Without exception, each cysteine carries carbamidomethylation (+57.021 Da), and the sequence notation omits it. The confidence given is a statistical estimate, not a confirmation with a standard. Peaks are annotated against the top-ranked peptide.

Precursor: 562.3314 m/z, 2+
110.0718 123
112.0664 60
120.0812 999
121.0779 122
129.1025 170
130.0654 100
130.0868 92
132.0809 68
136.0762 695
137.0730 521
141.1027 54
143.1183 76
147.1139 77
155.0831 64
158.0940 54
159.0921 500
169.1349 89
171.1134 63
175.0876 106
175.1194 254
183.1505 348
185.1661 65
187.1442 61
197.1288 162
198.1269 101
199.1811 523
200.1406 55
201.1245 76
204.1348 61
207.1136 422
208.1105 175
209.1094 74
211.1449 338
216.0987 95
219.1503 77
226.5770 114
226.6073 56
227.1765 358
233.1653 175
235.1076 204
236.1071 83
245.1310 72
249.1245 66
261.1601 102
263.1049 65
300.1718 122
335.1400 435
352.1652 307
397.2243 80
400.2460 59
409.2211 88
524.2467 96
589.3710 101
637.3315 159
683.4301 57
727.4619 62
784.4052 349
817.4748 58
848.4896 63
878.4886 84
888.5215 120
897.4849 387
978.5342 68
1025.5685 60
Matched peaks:
* 175.1194 = y1
* 409.2211 = y3
* 524.2467 = y4
* 637.3315 = y5
* 784.4052 = y6
* 897.4849 = y7
* 227.1765 = b2
* 158.0940 = y1-17
* 199.1811 = a2
* 120.0812 = immonium F
* 136.0762 = immonium Y
Proposed sequence: LLLFLDAYR
Match confidence: very high, 99%
Chemical formula: C55H86N12O13; Intensity explained: 36%; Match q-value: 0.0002; Order not shown by the fragments: A7-Y8

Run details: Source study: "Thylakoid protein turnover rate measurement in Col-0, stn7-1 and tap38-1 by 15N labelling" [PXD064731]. Sample: Arabidopsis thaliana. Conditions of this sample: strain: Col-0; genotype: wild type; treatment: 15N metabolic labelling. Enzyme: trypsin. For these measurements the instrument was Orbitrap Exploris 240 and fragmentation was done by HCD.